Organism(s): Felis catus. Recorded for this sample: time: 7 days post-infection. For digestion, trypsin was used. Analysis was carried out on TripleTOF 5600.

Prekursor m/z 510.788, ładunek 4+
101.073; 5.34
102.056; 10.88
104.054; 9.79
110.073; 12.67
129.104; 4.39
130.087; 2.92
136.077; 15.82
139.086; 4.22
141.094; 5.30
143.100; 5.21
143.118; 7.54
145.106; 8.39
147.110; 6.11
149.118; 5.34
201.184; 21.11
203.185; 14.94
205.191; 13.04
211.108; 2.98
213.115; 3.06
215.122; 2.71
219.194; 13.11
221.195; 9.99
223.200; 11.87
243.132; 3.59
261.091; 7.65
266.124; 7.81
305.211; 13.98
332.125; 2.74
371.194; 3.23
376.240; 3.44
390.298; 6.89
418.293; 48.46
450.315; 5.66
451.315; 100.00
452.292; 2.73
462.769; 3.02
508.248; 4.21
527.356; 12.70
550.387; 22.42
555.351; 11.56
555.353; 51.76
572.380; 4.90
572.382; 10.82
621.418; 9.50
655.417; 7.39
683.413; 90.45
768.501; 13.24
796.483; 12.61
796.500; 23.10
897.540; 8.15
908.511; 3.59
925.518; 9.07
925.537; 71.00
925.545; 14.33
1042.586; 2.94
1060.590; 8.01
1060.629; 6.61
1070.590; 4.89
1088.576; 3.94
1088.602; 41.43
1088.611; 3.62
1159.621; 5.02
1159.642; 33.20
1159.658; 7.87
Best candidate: [iTRAQ8plex]-IHQIEYAMEAVK[iTRAQ8plex]
Certainty: confident, 99%
PTMs: an iTRAQ 8-plex tag on the N-terminus and an iTRAQ 8-plex tag on K12
Formula: C78[13C]14H150N22[15N]2O25S
Monoisotopic mass: 2039.1335 Da
Share of listed intensity explained: 71%
Source protein: Proteasome subunit alpha type-1 (PSMA1, A0ABI7YPY2)
Residues: 75-86
Organism: Felis catus
Measured neutral mass: 2039.123 Da
What each peak is: 451.315 y1, 683.413 b3, 925.537 b5, 555.353 b2, 418.293 b1, 1088.602 b6, 1159.642 b7, 796.500 b4, 550.387 y2, 136.077 Y immonium, 305.211 cleaved tag, 768.501 a4, 527.356 a2, 110.073 H immonium, 102.056 E immonium, 104.054 M immonium, 621.418 y3, 897.540 a5, 266.124 internal HQ, 261.091 internal ME, 655.417 a3, 390.298 a1, 1070.590 b6-H2O, 508.248 internal HQIE, 908.511 b5-NH3, 243.132 internal IE, 371.194 internal QIE, 332.125 internal AME